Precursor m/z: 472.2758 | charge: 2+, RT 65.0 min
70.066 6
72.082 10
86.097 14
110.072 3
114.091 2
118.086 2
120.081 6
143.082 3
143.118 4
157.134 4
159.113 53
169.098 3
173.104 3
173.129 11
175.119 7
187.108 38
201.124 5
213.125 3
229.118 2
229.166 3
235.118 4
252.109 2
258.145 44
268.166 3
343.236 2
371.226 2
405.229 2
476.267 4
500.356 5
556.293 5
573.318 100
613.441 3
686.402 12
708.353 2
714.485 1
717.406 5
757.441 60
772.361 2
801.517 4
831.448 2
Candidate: SVALPAVMR (confidence 0.99)
PTMs: none; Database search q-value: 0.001; Organism: Homo sapiens; Precursor neutral mass: 942.537 Da; Residues the ladder does not order: S1-V2, V7-M8
Peak annotations:
70.066 6 immonium P
72.082 10 immonium V
86.097 14 immonium L/I
110.072 3 ?
114.091 2 ?
118.086 2 ?
120.081 6 ?
143.082 3 ?
143.118 4 ?
157.134 4 ?
159.113 53 a2
169.098 3 b2-H2O
173.104 3 ?
173.129 11 ?
175.119 7 y1
187.108 38 b2
201.124 5 ?
213.125 3 ?
229.118 2 ?
229.166 3 ?
235.118 4 ?
252.109 2 ?
258.145 44 b3
268.166 3 internal-PAV
343.236 2 a4
371.226 2 b4
405.229 2 y3
476.267 4 y4
500.356 5 ?
556.293 5 y5-NH3
573.318 100 y5
613.441 3 ?
686.402 12 y6
708.353 2 ?
714.485 1 ?
717.406 5 ?
757.441 60 y7
772.361 2 ?
801.517 4 ?
831.448 2 ?

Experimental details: The specimen is from Homo sapiens. Experimental condition: extract: MHC class I immunoprecipitated peptides. The analysis was done without digesting the sample with a protease. MS instrument: orbitrap.